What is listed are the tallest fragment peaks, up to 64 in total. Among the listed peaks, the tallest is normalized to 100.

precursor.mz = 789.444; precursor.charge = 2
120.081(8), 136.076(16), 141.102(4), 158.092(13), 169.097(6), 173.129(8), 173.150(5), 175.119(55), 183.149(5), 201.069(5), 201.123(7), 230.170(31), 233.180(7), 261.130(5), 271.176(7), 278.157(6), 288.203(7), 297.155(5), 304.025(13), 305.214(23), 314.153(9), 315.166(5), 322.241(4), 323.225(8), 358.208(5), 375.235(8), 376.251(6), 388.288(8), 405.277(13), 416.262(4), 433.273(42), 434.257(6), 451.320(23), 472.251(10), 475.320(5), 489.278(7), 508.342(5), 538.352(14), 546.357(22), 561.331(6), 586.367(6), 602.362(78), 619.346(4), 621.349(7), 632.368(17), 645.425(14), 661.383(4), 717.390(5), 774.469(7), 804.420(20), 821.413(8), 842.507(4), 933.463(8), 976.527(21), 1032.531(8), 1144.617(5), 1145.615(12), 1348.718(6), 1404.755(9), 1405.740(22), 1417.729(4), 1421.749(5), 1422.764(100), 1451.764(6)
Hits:
  [TMTpro]-QLVESDINSLR	99%
Formula: C61[13C]7H117N17[15N]2O23 | Calculated monoisotopic mass: 1576.8745 Da | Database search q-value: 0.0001
Ions assigned: 158.092 -> y1-NH3 | 173.129 -> int. SL-CO | 175.119 -> y1 | 201.123 -> int. SL | 271.176 -> y2-NH3 | 288.203 -> y2 | 297.155 -> int. INS-H2O | 305.214 -> whole tag | 315.166 -> int. INS | 358.208 -> y3-NH3 | 375.235 -> y3 | 405.277 -> a1 | 433.273 -> b1 | 472.251 -> y4-NH3 | 489.278 -> y4 | 546.357 -> b2 | 602.362 -> y5 | 645.425 -> b3 | 717.390 -> y6 | 774.469 -> b4 | 804.420 -> y7 | 933.463 -> y8 | 976.527 -> b6 | 1032.531 -> y9 | 1145.615 -> y10

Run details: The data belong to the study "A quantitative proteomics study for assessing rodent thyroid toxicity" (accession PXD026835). Material from Rattus norvegicus was analysed. Tissue lysed in RIPA buffer with inhibitors; SP3 digestion with trypsin; TMTpro 16-plex labelling; two fractions; nano-LC (UltiMate 3000, NanoMate ESI) on Q Exactive HF, top-15 data-dependent acquisition. Experimental condition: strain: Wistar (RjHan:WI), male; material: liver; fraction: 2. Digestion was done with trypsin. Run on Q Exactive HF, fragmented with HCD.